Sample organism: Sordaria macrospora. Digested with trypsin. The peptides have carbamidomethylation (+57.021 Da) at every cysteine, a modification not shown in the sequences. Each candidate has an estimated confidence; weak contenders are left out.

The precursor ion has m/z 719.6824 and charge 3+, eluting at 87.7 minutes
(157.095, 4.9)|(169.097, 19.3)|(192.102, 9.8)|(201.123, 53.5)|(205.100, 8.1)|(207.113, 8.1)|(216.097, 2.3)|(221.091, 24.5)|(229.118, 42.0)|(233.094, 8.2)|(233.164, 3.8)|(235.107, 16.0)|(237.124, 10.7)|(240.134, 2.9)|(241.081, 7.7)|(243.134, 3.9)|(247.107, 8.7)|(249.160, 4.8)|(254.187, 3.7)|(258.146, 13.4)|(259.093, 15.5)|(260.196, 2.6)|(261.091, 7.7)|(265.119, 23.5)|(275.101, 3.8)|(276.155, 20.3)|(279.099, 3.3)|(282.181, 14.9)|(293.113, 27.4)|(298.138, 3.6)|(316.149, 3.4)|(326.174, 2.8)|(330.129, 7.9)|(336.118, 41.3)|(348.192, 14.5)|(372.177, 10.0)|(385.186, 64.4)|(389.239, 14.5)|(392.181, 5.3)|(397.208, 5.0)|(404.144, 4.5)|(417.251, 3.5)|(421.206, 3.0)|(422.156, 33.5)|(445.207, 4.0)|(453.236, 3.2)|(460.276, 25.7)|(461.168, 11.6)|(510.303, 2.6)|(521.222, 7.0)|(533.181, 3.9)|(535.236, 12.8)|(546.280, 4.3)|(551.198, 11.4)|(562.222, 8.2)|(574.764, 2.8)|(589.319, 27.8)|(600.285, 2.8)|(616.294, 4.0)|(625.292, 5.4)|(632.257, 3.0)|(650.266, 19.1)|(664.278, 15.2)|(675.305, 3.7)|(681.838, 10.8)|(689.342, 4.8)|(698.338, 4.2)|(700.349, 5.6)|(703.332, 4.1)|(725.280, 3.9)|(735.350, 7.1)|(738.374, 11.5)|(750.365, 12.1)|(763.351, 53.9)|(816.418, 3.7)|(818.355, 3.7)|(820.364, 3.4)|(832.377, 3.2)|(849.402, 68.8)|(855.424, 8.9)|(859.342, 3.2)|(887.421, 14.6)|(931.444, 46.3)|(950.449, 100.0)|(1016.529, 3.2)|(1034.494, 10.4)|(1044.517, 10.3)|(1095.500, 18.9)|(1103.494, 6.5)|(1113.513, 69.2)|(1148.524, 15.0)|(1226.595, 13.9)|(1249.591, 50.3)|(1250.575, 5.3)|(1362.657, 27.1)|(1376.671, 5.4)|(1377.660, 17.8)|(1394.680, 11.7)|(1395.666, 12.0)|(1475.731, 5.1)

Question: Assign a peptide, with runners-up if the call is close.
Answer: VEYEELPAIYTMEEAIEK
Posterior probability: 0.99

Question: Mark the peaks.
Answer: y8 (950.449), y9 (1113.513), y7 (849.402), b6 (763.351), a2 (201.123), b8 (931.444), b2 (229.118), EYE internal (422.156), y5 (589.319), EY internal (293.113), y4 (460.276), YT internal (265.119), y2 (276.155), PA internal (169.097), b5 (650.266), y9-H2O (1095.500), y12-NH3 (1377.660), EE internal (259.093), LPA internal (282.181), AIY internal (348.192), y3 (389.239), y10 (1226.595), y2-H2O (258.146), YEEL internal (535.236), y12 (1394.680), MEEA internal (461.168), EYEE internal (551.198), YT-CO internal (237.124), b9 (1044.517), EEL internal (372.177), YT-H2O internal (247.107), TM internal (233.094), TM-CO internal (205.100), EEA internal (330.129), EE-H2O internal (241.081), ME internal (261.091), b4 (521.222), y6-H2O (700.349), y12-H2O (1376.671), b3 (392.181), EYE-H2O internal (404.144), EL internal (243.134), EY-H2O internal (275.101), y7-NH3 (832.377), a9 (1016.529), b5-H2O (632.257)
Apparently also in the isolation window: GYDISFLITNFHTEEMLK, 3+, precursor 720.02. Ions: b2 (221.091), y2 (260.196), b3 (336.118), y6 (750.365), y8 (1034.494), y10 (1249.591)